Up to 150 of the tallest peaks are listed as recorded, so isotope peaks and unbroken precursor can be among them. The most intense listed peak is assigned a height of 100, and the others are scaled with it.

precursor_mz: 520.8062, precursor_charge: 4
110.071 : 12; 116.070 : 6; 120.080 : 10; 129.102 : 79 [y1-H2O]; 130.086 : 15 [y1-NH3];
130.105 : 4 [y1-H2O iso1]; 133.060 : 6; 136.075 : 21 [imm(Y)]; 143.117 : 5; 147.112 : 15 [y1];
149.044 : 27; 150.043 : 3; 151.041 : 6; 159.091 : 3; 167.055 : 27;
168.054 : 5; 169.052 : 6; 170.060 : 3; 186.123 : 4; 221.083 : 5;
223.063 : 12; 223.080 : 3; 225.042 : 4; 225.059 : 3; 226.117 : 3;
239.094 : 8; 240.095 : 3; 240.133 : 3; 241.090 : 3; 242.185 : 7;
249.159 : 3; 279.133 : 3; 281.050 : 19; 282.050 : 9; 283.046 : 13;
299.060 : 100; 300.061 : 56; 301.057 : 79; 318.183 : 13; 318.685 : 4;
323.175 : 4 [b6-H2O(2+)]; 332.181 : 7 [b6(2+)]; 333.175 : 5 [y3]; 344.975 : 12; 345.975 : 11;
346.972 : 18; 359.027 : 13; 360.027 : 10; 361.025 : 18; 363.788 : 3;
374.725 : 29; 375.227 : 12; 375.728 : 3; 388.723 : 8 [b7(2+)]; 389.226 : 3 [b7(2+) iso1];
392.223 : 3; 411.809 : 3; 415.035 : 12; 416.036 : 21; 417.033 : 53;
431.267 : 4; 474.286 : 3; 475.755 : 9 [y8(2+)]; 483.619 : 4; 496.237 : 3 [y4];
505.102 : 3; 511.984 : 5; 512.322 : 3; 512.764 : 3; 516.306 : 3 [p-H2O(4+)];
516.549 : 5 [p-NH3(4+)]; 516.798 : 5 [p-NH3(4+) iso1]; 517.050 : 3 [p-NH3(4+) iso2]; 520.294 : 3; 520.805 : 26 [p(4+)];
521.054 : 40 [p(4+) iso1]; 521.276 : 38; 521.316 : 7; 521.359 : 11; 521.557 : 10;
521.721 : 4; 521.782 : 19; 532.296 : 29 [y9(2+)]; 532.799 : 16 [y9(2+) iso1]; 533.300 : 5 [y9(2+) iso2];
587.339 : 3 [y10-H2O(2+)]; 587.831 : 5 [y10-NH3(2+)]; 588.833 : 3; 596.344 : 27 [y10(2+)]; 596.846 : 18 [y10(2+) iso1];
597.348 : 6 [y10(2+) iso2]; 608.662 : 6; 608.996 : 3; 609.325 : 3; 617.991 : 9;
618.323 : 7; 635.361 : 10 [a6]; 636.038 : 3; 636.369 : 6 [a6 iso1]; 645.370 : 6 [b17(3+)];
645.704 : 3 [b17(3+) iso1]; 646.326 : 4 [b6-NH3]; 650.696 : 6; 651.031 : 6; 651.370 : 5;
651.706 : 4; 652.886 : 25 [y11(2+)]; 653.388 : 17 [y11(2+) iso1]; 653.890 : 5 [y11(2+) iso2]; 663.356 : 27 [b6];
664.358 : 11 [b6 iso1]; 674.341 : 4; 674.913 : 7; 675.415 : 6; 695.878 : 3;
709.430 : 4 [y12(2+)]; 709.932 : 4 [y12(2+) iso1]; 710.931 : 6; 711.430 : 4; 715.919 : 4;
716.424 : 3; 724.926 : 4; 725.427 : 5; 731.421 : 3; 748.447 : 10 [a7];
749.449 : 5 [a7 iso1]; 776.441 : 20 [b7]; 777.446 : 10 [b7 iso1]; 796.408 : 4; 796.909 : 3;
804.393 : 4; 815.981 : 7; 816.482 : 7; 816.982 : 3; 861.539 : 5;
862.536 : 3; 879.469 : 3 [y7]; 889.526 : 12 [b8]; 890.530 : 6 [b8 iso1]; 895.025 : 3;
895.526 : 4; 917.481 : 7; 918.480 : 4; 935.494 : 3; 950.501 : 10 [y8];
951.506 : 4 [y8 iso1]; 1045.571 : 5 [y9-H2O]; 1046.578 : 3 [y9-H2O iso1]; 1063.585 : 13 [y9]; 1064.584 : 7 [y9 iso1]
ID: KRGASYILKLANRLYGEK [secure, 99%]
Modified residues: none; Mass error: +0.2 ppm; From protein: Leukocyte elastase inhibitor (SERPINB1, P30740); Order not fixed by the main ion series: K1-Y6, N12-L14, G16-E17

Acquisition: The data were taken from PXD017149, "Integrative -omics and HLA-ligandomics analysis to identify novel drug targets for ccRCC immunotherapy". The sample analysed here came from Homo sapiens. Recorded for this sample: material: tumor tissue; clinical group: clear cell renal cell carcinoma; extract: HLA class II peptides (Tü39 and L243 immunoprecipitation). Data were acquired on peptides that had not been treated with a protease. Recorded with HCD fragmentation (instrument: LTQ Orbitrap).